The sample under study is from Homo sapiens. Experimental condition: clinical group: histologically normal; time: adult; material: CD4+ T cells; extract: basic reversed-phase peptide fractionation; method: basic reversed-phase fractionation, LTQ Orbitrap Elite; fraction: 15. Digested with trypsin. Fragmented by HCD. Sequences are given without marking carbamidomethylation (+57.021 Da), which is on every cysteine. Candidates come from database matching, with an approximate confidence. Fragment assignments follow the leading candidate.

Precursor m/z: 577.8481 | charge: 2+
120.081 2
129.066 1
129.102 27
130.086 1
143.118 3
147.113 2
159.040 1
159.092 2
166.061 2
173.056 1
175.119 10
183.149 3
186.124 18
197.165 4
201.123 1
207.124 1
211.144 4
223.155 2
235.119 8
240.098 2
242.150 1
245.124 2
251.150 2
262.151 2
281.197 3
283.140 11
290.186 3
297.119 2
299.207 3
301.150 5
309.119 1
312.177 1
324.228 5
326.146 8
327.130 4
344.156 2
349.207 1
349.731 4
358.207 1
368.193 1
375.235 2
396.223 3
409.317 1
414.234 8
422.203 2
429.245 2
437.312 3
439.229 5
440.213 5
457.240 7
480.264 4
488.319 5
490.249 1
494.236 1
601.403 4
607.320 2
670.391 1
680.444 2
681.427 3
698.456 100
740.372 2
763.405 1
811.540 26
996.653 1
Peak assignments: 175.119 -> y(1) +R | 262.151 -> y(2) +S | 375.235 -> y(3) +L | 488.319 -> y(4) +L | 601.403 -> y(5) +L | 698.456 -> y(6) +P | 349.731 -> y(6)^2+ | 811.540 -> y(7) +L | 996.653 -> y(9) +GK | 159.040 -> b(1) +(+43.01)-D | 344.156 -> b(3) +GK | 457.240 -> b(4) +L | 245.124 -> y(2)-17 | 358.207 -> y(3)-17 | 680.444 -> y(6)-18 | 681.427 -> y(6)-17 | 326.146 -> b(3)-18 | 327.130 -> b(3)-17 | 439.229 -> b(4)-18 | 440.213 -> b(4)-17 | 429.245 -> a(4) | 183.149 -> internal LP-28 | 186.124 -> internal GK | 201.123 -> internal LS | 211.144 -> internal LP | 299.207 -> internal GKL | 324.228 -> internal LPL | 437.312 -> internal LPLL
Candidate: (+43.01)-DGKLPLLLSR
ID confidence: 99%
Chemical formula: C51H91N15O15
Calculated monoisotopic mass: 1153.6819 Da
Error: -0.2 ppm
Share of listed intensity explained: 66%
Bond coverage: 8 of 9
Species: Homo sapiens
Order taken from the database: G2-K3